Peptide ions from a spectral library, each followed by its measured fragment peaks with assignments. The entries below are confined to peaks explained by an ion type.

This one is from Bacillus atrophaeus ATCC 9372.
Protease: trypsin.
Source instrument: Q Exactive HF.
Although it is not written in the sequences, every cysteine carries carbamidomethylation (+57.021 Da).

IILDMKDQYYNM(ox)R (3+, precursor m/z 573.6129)
- 1005.403: 0.33 y7
- 941.406: 0.40 y7-64
- 890.388: 0.09 y6
- 826.377: 0.14 y6-64
- 803.365: 0.08 y12^2
- 762.322: 0.09 y5
- 698.319: 0.14 y5-64
- 690.287: 0.13 y10^2
- 658.791: 0.11 y10-64^2+i
- 658.286: 0.10 y10-64^2
- 632.774: 0.23 y9^2
- 600.773: 0.27 y9-64^2
- 599.258: 0.17 y4
- 567.251: 0.16 y8^2
- 535.256: 0.23 y8-64^2
- 227.174: 0.32 b2
- 199.180: 1.00 a2
- 175.119: 0.34 y1
- 136.075: 0.30 Y immonium
Probability correct: 99%

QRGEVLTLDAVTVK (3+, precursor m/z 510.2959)
- 846.484: 0.43 y8
- 784.428: 0.28 b7
- 766.414: 0.25 b7-18
- 745.446: 0.46 y7
- 683.382: 0.56 b6
- 655.386: 0.15 a6
- 632.363: 0.85 y6
- 570.298: 0.93 b5
- 542.300: 0.17 b10^2
- 517.329: 0.33 y5
- 471.226: 0.59 b4
- 347.228: 0.36 y3
- 285.652: 0.11 b5^2
- 246.180: 0.12 y2
- 228.170: 0.12 y2-18
- 215.138: 0.21 y4-17^2
- 201.122: 0.17 int(VT)
- 183.112: 0.14 int(VT-18)
- 147.113: 0.41 y1
- 130.086: 0.25 y1-17
- 129.102: 1.00 y1-18
Probability correct: 99%

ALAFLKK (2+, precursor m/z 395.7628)
- 606.397: 0.23 y5
- 535.356: 0.11 y4
- 388.290: 0.07 y3
- 360.243: 0.07 y6^2
- 332.195: 0.07 int(LAF)
- 303.703: 0.02 y5^2
- 275.207: 0.15 y2
- 257.197: 0.03 y2-18
- 256.165: 0.06 b3
- 242.186: 0.14 int(LK)
- 219.113: 0.11 int(AF)
- 191.117: 0.04 int(AF-28)
- 185.128: 0.37 b2
- 157.133: 1.00 a2
- 147.112: 0.13 y1
- 130.086: 0.10 y1-17
- 129.102: 0.58 y1-18
- 120.081: 0.08 F immonium
- 86.097: 0.98 L/I immonium
- 84.081: 0.29 K-17 immonium
Probability correct: 99%

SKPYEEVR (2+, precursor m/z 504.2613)
- 792.385: 0.92 y6
- 695.336: 0.20 y5
- 396.697: 0.55 y6^2
- 274.186: 0.16 y2
- 216.134: 0.21 b2
- 198.123: 0.14 b2-18
- 175.119: 0.15 y1
- 84.081: 1.00 K-17 immonium
- 72.081: 0.12 V immonium
- 70.066: 0.19 P immonium
Probability correct: 95%